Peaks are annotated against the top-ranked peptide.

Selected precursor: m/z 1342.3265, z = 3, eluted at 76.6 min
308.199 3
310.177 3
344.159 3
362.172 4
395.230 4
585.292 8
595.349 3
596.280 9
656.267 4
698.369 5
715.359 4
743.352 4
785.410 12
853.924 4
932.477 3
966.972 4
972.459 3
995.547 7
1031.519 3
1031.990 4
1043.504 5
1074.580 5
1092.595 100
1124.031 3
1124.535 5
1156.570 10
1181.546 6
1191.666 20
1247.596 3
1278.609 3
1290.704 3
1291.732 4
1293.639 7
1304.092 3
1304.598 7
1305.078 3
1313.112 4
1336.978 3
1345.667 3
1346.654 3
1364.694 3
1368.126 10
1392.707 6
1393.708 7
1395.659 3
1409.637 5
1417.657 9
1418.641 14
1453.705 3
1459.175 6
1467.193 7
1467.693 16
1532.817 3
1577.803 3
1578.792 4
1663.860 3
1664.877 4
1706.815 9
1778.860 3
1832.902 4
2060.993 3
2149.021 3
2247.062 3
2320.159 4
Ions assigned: 310.18 y2+; 585.29 y5+; 698.37 y6+; 785.41 y7+; 995.55 y9+; 1092.60 y10+; 1191.67 y11+; 1532.82 y14+; 1663.86 y15+; 362.17 b3+; 596.28 b5+; 743.35 b6+; 972.46 b9+; 1043.50 b10+; 1156.57 b11+; 1293.64 b12+; 1392.71 b13+; 1577.80 b15+; 1706.82 b16+; 853.92 b16++; 966.97 b18++; 2060.99 b19+; 2247.06 b20+; 1124.03 b20++; 1181.55 b21++; 1304.09 b23++; 1368.13 b24++; 1417.66 b25++; 1467.19 b26++; 1074.58 y10-H2O+; 344.16 b3-H2O+; 715.36 a6+; 308.20 PPI internal; 395.23 PPIS internal; 595.35 PPISLS internal; 656.27 PEQWD internal; 1124.54 b20++ M+1; 1304.60 b23++ M+1; 1393.71 b13+ M+1; 1467.69 b26++ M+1; 1664.88 y15+ M+1
Best hit: [+42.0106]-ATFPHFGTAAIHVGQEPEQWDMNQVVPPISLSSTYK
Confidence: very strong, 99%
Chemical formula: C183H270N46O55S; Calculated mass: 4023.9465 Da; Explained intensity: 79%; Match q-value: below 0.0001

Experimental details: Digestion was done with trypsin. Fragmentation by HCD.